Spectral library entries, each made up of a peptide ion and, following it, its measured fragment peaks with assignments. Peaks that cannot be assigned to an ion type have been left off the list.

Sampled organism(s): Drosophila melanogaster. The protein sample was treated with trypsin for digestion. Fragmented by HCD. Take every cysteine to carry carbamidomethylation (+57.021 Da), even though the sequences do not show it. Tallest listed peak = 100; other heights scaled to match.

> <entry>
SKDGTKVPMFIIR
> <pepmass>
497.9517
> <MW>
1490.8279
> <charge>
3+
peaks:
104.054=13 immonium M, 120.082=46 immonium F, 175.120=58 y1, 216.135=14 b2, 271.178=11 y2-17, 388.729=15 y6(2+), 548.357=35 y4, 617.328=15 b6
679.400=17 y5, 776.451=100 y6, 875.520=15 y7
$$$$
ID confidence: 99%